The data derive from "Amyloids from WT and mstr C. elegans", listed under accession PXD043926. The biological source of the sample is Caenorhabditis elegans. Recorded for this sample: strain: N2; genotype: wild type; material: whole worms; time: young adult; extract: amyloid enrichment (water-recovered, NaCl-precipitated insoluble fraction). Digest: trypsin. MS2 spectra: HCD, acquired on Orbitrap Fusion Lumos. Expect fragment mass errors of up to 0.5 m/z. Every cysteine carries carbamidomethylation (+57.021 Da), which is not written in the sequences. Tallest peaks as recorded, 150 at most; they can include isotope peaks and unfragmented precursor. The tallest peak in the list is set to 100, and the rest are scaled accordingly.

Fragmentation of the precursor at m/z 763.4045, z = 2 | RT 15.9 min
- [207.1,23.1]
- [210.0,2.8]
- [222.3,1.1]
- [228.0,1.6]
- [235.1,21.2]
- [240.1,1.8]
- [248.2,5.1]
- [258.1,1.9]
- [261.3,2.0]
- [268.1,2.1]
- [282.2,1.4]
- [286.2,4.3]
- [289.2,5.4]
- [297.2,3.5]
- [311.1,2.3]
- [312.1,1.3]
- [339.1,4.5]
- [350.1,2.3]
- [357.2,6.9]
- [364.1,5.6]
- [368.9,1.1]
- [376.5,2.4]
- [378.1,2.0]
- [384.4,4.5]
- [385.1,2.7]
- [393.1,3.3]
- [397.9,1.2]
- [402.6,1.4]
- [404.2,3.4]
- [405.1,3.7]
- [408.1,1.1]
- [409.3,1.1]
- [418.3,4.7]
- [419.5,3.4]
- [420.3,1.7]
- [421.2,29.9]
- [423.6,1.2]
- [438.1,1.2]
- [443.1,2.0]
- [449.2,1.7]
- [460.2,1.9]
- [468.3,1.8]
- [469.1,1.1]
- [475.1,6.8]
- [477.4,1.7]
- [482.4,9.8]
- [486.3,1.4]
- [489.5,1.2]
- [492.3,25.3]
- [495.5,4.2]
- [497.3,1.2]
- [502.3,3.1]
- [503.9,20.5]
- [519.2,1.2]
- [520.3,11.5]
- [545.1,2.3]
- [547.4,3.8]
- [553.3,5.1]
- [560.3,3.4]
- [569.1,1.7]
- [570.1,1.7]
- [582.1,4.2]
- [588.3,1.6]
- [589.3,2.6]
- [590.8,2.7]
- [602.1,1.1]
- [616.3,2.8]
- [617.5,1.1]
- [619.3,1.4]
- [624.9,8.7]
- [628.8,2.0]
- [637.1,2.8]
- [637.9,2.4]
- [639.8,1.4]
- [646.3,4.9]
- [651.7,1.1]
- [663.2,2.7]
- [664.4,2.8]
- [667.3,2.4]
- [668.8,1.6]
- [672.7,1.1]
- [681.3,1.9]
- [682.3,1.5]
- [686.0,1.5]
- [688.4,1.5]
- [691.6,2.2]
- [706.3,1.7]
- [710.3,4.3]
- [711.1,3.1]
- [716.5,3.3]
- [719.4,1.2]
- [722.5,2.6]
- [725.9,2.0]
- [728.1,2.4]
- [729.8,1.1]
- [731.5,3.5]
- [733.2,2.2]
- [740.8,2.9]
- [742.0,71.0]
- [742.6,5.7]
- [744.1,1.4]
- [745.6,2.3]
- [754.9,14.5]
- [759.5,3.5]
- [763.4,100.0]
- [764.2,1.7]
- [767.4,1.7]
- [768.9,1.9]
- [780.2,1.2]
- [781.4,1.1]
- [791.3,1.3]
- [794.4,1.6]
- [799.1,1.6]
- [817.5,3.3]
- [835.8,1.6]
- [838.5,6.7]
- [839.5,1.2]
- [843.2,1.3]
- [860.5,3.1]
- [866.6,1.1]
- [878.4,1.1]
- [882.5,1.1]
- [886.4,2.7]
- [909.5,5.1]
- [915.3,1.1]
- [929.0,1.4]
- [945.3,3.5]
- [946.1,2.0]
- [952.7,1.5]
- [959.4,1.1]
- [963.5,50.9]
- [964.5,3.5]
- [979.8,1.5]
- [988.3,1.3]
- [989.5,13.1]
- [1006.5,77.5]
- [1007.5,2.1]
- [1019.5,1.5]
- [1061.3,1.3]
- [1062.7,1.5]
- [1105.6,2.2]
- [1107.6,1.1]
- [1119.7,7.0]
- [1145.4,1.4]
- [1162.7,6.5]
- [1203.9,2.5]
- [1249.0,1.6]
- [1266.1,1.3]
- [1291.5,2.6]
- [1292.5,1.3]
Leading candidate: AYEGVPAKYQK(carb)TK (moderate) / AYEGVPAKYQKTK(carb) (very weak)
Protein's organism: Caenorhabditis elegans; Precursor neutral mass: 1524.794 Da
Marked peaks, taking the likeliest candidate: a2 = 207.1, b2 = 235.1, y2 = 248.2, b3 = 364.1, b4 = 421.2, a5 = 492.3, b5-H2O = 502.3, y8++ = 503.9, b5 = 520.3, y4 = 547.4, y5 = 710.3, y6 = 838.5, y6 iso1 = 839.5, y7 = 909.5, y8-NH3 = 989.5, y8 = 1006.5, y8 iso1 = 1007.5, y9 = 1105.6, y10 = 1162.7